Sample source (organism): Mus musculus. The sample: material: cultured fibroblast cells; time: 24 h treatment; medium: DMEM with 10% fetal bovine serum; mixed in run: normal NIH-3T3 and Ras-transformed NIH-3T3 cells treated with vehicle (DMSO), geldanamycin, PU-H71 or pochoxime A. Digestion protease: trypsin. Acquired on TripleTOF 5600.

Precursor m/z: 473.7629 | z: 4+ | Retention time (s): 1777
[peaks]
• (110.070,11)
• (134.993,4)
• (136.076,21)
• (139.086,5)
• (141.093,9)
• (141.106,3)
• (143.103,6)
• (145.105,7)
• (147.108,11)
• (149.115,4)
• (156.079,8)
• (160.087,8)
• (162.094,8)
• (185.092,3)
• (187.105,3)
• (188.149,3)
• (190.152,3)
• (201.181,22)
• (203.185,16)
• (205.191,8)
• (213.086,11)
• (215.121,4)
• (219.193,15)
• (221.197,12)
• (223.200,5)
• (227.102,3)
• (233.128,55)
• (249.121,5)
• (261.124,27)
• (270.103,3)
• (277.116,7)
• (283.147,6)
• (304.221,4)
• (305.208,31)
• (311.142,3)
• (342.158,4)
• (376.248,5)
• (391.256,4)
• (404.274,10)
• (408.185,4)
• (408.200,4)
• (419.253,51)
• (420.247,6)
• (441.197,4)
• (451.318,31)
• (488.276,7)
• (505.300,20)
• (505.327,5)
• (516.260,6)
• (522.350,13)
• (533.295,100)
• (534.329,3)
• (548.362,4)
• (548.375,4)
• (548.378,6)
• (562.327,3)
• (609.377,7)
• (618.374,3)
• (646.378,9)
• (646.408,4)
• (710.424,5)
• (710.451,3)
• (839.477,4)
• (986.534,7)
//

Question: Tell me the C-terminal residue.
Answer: Lysine, K.

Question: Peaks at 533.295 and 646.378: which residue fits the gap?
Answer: Gap: 113.083 | Match: leucine or isoleucine (L/I) | Residue mass: 113.084

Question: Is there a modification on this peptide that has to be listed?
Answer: Yes: an iTRAQ 8-plex tag on the N-terminus and an iTRAQ 8-plex tag on K11.

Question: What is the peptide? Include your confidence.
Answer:
- (+304.21)-NNIPYFETSAK(+304.21)	secure, 99%

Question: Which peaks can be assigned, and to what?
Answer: 136.076 (immonium Y) | 233.128 (int PY-CO) | 249.121 (int FE-CO) | 261.124 (int PY) | 277.116 (int FE) | 305.208 (cleaved tag) | 391.256 (a1) | 419.253 (b1) | 420.247 (y5(2+)) | 451.318 (y1) | 505.300 (a2) | 505.327 (y2-NH3) | 516.260 (b2-NH3) | 522.350 (y2) | 533.295 (b2) | 609.377 (y3) | 618.374 (a3) | 646.378 (b3) | 710.424 (y4) | 839.477 (y5) | 986.534 (y6)

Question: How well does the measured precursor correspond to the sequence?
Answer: Theoretical m/z 473.7648; mass error -4.0 ppm.

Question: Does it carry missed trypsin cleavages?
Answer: Zero.

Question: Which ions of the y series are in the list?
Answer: y1, y2, y3, y4, y5 and y6.

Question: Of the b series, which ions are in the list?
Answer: b1, b2 and b3.